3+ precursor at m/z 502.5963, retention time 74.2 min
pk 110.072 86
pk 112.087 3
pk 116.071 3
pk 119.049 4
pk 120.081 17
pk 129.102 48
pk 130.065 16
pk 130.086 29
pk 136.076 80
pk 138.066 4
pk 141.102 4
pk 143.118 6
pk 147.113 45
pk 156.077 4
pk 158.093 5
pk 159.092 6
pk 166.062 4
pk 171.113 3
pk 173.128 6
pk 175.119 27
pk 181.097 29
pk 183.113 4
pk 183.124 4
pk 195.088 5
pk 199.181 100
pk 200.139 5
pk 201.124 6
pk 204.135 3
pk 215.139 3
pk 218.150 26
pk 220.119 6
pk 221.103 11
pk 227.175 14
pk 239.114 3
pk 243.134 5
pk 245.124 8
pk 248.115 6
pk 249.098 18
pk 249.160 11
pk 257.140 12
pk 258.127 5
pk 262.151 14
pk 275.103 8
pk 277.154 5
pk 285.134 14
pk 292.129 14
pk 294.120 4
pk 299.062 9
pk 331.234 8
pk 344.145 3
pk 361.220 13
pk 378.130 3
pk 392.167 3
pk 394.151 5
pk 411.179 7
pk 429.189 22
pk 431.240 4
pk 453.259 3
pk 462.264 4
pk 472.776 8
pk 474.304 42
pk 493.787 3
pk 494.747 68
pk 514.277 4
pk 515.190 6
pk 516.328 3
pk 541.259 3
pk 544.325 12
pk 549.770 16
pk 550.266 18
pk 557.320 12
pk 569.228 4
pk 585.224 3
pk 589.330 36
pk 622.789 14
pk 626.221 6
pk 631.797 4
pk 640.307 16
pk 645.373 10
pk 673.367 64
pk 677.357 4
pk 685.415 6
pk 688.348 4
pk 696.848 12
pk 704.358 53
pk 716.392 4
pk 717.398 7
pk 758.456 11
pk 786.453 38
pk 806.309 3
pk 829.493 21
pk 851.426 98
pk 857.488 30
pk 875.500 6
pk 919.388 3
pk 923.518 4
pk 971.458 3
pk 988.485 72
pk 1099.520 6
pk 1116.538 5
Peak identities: 175.12 -> y1, 262.15 -> y2, 361.22 -> y3, 474.30 -> y4, 589.33 -> y5, 704.36 -> y6, 851.43 -> y7, 988.49 -> y8, 494.75 -> y8(2+), 1116.54 -> y9, 640.31 -> y10(2+), 696.85 -> y11(2+), 227.18 -> b2, 158.09 -> y1-NH3, 245.12 -> y2-NH3, 971.46 -> y8-NH3, 1099.52 -> y9-NH3, 549.77 -> y9-H2O(2+), 550.27 -> y9-NH3(2+), 631.80 -> y10-NH3(2+), 199.18 -> a2, 249.16 -> int. IY-CO, 257.14 -> int. HF-CO, 277.15 -> int. IY, 285.13 -> int. HF, 292.13 -> int. YQ, 344.15 -> int. DDL, 378.13 -> int. FDD, 429.19 -> int. YQH, 515.19 -> int. HFDD, 110.07 -> imm. H, 112.09 -> imm. R-NH3, 120.08 -> imm. F, 136.08 -> imm. Y
Hits:
* IIYQHFDDLVSR, probability 99%
Molecular formula: C69H104N18O20
Theoretical neutral mass: 1504.7674 Da
Explained intensity: 58%
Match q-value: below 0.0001
Source protein: UDP-glucuronosyltransferase (LOC127365858, A0A8C4HYC9)
Position in protein: 224-235
Neutral mass: 1504.767 Da
Order taken from the database: none

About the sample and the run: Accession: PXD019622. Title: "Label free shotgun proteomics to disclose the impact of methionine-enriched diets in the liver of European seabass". The biological source of the sample is Dicentrarchus labrax. Sample conditions: material: liver; time: 85 days of feeding. The peptides result from digestion with trypsin. Run on Q Exactive.